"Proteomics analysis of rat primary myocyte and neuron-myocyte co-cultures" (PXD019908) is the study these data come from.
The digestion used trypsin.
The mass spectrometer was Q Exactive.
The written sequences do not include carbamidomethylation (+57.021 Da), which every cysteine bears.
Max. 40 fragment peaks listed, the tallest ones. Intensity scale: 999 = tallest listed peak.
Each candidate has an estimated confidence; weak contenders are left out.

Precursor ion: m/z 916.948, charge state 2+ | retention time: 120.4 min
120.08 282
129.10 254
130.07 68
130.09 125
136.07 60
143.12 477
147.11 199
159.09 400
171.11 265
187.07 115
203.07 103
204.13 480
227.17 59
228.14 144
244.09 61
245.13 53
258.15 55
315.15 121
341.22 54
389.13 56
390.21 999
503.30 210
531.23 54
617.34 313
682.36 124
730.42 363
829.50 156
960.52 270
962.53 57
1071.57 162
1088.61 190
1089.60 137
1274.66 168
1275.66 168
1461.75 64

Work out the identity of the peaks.
y3 at 390.21, y2 at 204.13, a2 at 143.12, Imm-W at 159.09, y6 at 730.42, y5 at 617.34, y8 at 960.52, b2 at 171.11, y1-18 at 129.10, y4 at 503.30, y1 at 147.11, y9 at 1088.61, y10 13C at 1275.66, y10 at 1274.66, y9-17 at 1071.57, y7 at 829.50, int LN at 228.14, y1-17 at 130.09, int WQ at 315.15, int GE at 187.07, int SD at 203.07, b3 at 258.15, int LNI at 341.22

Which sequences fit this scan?
GLSDGEWQMVLNIWGK - 99%

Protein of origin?
Myoglobin (Mb, Q9QZ76), residues 2 to 17.

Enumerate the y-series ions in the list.
y1, y2, y3, y4, y5, y6, y7, y8, y9 and y10.

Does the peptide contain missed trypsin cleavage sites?
Missed cleavages: none.